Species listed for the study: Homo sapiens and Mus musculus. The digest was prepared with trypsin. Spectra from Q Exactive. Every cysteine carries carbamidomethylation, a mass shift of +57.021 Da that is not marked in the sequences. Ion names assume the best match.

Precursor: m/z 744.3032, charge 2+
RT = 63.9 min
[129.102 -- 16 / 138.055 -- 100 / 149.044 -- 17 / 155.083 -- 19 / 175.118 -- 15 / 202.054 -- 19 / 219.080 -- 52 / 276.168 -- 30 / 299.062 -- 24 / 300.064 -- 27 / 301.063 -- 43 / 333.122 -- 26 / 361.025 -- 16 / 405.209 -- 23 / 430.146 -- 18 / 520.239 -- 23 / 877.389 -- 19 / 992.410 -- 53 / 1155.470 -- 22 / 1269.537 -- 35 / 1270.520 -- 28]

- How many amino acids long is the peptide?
  Its length is 12 residues.

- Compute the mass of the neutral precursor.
  1486.592 Da, i.e. (m/z − 1.00728) × 2.

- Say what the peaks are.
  [(175.118, "y1"), (276.168, "y2"), (405.209, "y3"), (520.239, "y4"), (877.389, "y7"), (992.410, "y8"), (1155.470, "y9"), (1269.537, "y10"), (219.080, "b2"), (333.122, "b3"), (155.083, "b2-64")]

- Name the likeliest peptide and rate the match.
  1. AM(+15.99)NYDEEVDETR (confidence 99%)

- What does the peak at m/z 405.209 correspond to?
  That peak, m/z 405.209, is y3: the last 3 residues (ETR), charge 1+.

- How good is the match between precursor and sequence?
  Against the calculated m/z of 744.3014, the error is +2.4 ppm.

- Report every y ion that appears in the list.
  y1, y2, y3, y4, y7, y8, y9 and y10.

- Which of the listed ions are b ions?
  b2 and b3.